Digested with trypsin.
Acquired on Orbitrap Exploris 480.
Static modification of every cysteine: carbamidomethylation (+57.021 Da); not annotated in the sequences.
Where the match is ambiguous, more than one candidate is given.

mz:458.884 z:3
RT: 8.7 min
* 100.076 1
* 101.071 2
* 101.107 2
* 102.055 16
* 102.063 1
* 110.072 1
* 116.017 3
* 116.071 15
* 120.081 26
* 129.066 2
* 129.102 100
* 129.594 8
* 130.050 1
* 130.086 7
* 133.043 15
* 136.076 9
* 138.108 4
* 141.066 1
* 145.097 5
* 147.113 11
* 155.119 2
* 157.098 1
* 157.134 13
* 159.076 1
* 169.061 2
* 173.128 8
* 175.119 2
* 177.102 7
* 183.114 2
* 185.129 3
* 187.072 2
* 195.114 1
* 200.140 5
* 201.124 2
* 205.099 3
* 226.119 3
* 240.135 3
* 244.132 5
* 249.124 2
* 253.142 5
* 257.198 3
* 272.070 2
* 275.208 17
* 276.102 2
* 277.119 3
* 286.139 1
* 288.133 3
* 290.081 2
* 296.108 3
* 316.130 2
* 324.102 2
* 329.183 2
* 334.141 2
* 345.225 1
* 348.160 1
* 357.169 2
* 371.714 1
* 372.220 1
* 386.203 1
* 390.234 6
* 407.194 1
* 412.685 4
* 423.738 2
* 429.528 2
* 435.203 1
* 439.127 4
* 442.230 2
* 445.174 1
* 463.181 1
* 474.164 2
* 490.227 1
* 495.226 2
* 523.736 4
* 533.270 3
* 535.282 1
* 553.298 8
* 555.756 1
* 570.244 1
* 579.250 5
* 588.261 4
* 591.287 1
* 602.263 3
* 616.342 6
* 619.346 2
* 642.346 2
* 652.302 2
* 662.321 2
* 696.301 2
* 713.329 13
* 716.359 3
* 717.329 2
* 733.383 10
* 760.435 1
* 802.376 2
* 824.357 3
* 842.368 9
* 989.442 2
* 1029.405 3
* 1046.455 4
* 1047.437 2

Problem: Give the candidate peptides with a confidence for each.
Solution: AKEGFECYDKK, probability 99%

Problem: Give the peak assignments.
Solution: y1+ = 147.113 | y2+ = 275.208 | y2++ = 138.108 | y3+ = 390.234 | y4+ = 553.298 | y5+ = 713.329 | y5++ = 357.169 | y6+ = 842.368 | y7+ = 989.442 | y7++ = 495.226 | y8+ = 1046.455 | y8++ = 523.736 | y9++ = 588.261 | y10++ = 652.302 | y10+++ = 435.203 | b2+ = 200.140 | b3+ = 329.183 | b4+ = 386.203 | b5+ = 533.270 | b6+ = 662.321 | y1-H2O+ = 129.102 | y1-NH3+ = 130.086 | y2-H2O+ = 257.198 | y2-NH3++ = 129.594 | y3-H2O+ = 372.220 | y4-H2O+ = 535.282 | y5-NH3+ = 696.301 | y5-H2O++ = 348.160 | y6-H2O+ = 824.357 | y6-H2O++ = 412.685 | y9-H2O++ = 579.250 | b2-NH3+ = 183.114 | int. EGF-H2O = 316.130 | int. EGF = 334.141 | int. YDK = 407.194 | int. CYD = 439.127 | int. EGFE = 463.181 | Imm-K = 101.107 | Imm-E = 102.055 | Imm-F = 120.081 | Imm-C(cam) = 133.043 | Imm-Y = 136.076